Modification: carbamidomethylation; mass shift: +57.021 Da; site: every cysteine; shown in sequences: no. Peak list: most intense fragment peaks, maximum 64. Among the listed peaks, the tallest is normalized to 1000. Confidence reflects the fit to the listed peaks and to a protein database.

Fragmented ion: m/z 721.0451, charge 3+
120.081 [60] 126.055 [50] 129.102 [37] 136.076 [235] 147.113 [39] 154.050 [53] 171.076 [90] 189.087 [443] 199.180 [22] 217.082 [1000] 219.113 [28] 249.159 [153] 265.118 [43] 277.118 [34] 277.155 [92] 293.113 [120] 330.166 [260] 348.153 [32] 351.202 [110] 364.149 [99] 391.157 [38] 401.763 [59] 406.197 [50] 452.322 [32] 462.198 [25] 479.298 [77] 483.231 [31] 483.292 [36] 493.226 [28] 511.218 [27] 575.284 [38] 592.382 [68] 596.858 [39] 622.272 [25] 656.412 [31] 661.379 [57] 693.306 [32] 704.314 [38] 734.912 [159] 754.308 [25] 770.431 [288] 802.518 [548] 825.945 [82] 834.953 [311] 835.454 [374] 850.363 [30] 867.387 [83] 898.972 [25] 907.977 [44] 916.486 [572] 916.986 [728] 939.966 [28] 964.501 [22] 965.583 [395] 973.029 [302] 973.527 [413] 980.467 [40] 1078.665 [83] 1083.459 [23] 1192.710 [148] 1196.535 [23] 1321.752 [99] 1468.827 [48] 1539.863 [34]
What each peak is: 120.081 is immonium F; 129.102 is y1-H2O; 136.076 is immonium Y; 147.113 is y1; 189.087 is a2; 217.082 is b2; 219.113 is internal AF; 265.118 is internal YE-CO; 277.118 is internal FE; 277.155 is y2-NH3; 293.113 is internal YE; 330.166 is b3; 348.153 is internal EAF; 351.202 is y3; 364.149 is internal YEA; 401.763 is y7++; 406.197 is internal EIY; 452.322 is internal PILK; 462.198 is internal AFEN; 479.298 is y4; 483.292 is y8++; 493.226 is b4; 511.218 is internal YEAF; 592.382 is y5; 596.858 is y10++; 622.272 is b5; 656.412 is internal PILKGF; 661.379 is y11++; 693.306 is b6; 734.912 is y12++; 770.431 is y13++; 802.518 is y7; 825.945 is y14-H2O++; 834.953 is y14++; 835.454 is y14++ isotope; 907.977 is y15-NH3++; 916.486 is y15++; 916.986 is y15++ isotope; 965.583 is y8; 973.029 is y16++; 973.527 is y16++ isotope; 1078.665 is y9; 1083.459 is b9; 1192.710 is y10; 1321.752 is y11; 1468.827 is y12; 1539.863 is y13
Best hit: SEIYEAFENIYPILKGFK, 0.99
Formula: C104H153N21O29
Monoisotopic mass: 2160.1143 Da
Backbone bonds with an ion: 14 of 17
Order not shown by the fragments: S1-E2, P12-I13, G16-F17

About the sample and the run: The data were collected using HCD fragmentation. These are synthetic peptides, not a digest.